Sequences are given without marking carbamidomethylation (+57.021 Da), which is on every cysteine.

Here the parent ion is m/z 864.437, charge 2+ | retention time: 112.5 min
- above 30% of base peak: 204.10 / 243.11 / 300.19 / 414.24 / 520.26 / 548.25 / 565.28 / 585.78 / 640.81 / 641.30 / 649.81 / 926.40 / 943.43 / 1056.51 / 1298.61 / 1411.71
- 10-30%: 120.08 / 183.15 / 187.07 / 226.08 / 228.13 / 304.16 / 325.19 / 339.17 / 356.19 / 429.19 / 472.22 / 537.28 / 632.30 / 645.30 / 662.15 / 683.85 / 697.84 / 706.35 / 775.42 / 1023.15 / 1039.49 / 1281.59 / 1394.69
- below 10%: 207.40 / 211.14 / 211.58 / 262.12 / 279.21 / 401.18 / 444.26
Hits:
- QYHLSANEINQIINA - confident
Chemical formula: C75H118N22O25; Calculated monoisotopic mass: 1726.8638 Da; Explained intensity: 56%; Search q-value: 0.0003; Protein match: UPF0304 protein YfbU (yfbU, Q8XCV1); Organism: Escherichia coli; Neutral mass: 1726.859 Da; Order taken from the database: Q1-H3, L4-E8, N14-A15
Peak assignments: 204.10 y2 | 429.19 b3 | 943.43 b8 | 472.22 b8^2+ | 1056.51 b9 | 585.78 b10^2+ | 1298.61 b11 | 649.81 b11^2+ | 1411.71 b12 | 706.35 b12^2+ | 187.07 y2-NH3 | 926.40 b8-NH3 | 1039.49 b9-NH3 | 1281.59 b11-NH3 | 640.81 b11-H2O^2+ | 641.30 b11-NH3^2+ | 1394.69 b12-NH3 | 697.84 b12-NH3^2+ | 228.13 int(IN) | 243.11 int(NQ) | 356.19 int(INQ)

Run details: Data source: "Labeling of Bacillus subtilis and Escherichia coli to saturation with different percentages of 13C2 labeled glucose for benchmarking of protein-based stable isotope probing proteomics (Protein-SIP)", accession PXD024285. Species listed for the study: Escherichia coli and Bacillus subtilis subsp. subtilis 6051-HGW. Recorded for this sample: strain: K12; material: cells; medium: M9 minimal medium with glucose; treatment: glucose-2-13C labeling; dose: 0% 13C2 glucose (natural abundance). The proteins had been digested by trypsin. How were the spectra acquired? On Q Exactive Plus, using HCD.